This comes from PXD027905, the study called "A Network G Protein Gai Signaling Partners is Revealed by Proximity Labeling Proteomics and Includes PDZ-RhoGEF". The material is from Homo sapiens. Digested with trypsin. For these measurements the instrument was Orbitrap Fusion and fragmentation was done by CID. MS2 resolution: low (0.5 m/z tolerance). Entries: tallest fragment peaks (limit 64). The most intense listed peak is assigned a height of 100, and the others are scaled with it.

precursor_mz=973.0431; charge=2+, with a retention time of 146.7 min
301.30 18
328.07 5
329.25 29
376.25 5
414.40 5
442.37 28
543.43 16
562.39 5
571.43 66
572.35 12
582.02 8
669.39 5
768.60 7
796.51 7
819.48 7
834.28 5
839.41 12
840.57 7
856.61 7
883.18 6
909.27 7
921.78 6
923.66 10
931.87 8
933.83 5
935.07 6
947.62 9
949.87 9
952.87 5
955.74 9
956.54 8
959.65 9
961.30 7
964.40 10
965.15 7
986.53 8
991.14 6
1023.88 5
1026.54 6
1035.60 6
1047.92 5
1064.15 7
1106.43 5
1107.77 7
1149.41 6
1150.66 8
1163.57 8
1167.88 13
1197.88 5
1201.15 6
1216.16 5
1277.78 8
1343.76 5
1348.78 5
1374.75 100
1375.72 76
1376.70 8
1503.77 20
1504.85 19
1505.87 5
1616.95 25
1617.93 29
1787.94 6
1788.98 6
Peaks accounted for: y5 at 669.39; y7 at 839.41; y8 at 986.53; y10 at 1277.78; y11 at 1374.75; y12 at 1503.77; y13 at 1616.95; b1 at 329.25; b2 at 442.37; b3 at 571.43; b5 at 796.51; b6 at 959.65; b8 at 1163.57; a1 at 301.30; a2 at 414.40; a3 at 543.43; a5 at 768.60; b3 iso1 at 572.35; y7 iso1 at 840.57; y11 iso1 at 1375.72; y12 iso1 at 1504.85; y13 iso1 at 1617.93
Proposed peptide: (+229.16)-VIEPQYFGLAYLFR
Confidence: almost certain, 99%
PTMs: a TMT 6/10/11-plex tag on the N-terminus; Formula: C93[13C]4H142N19[15N]O22; Calculated monoisotopic mass: 1944.0712 Da; Precursor error: +0.2 ppm; Intensity explained: 65%; Bonds covered: 9 of 13; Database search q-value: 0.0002; Protein match: Leucine-rich PPR motif-containing protein, mitochondrial (LRPPRC, P42704); Location: 1210-1223; Taxon: Homo sapiens; Order taken from the database: A10-R14